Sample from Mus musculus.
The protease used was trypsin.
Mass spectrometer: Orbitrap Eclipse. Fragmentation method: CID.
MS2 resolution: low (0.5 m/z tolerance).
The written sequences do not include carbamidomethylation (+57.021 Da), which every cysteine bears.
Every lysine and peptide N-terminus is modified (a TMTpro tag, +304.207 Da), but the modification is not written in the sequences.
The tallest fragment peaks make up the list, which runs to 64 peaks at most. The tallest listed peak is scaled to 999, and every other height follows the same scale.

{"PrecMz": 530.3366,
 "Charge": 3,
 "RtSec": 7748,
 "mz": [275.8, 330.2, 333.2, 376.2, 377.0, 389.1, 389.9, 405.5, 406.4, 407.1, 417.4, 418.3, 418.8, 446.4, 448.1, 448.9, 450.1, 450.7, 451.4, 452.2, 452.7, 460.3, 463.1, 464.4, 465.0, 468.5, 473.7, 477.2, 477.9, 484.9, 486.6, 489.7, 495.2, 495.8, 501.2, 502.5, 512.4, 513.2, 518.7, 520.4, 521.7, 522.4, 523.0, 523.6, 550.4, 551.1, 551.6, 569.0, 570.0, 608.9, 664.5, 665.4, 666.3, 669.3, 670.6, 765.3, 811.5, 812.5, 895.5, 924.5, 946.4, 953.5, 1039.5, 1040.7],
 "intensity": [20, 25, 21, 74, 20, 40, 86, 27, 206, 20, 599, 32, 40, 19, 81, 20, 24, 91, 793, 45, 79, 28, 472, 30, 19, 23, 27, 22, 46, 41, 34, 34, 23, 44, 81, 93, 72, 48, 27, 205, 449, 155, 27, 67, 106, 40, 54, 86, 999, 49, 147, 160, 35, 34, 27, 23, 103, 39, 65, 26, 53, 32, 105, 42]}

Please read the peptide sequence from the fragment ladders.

With a charge of 3+, the precursor at m/z 530.3366 amounts to 1587.988 Da as a neutral molecule.

y ladder from the C-terminus, baseline water + proton = 19.018:
y1 451.4: +432.4 = K(+304.21)
y2 550.4: +99.0 = V
y3 665.4: +115.0 = D
Gap from the last y ion to MH+: 923.6 = a gap of unknown composition

Reading from the N-terminal end, the b series starts at a proton (1.007):
b 664.5: +663.5 = a gap of unknown composition
b 811.5: +147.0 = F
b 924.5: +113.0 = L/I
b 1039.5: +115.0 = D
The last b ion falls 531.5 short of MH+ minus water, which corresponds to a gap that fits K(+304.21) + V (order open)

Putting the steps together: [gap 663.5]FLDVK. This is not a full sequence. Mass does not tell L from I, so L stands for either.

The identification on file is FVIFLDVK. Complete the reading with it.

- (+304.21)-FVI: calculated 663.428, observed 663.5
The whole peptide comes to 1587.989 Da, against 1587.988 measured.

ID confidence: very high
Fragment matches: y4^2 at 389.9 | b4^2 at 406.4 | y1 at 451.4 | b5^2 at 463.1 | y2 at 550.4 | b3 at 664.5 | y3 at 665.4 | y3 13C at 666.3 | b4 at 811.5 | b4 13C at 812.5 | b5 at 924.5 | b6 at 1039.5 | b6 13C at 1040.7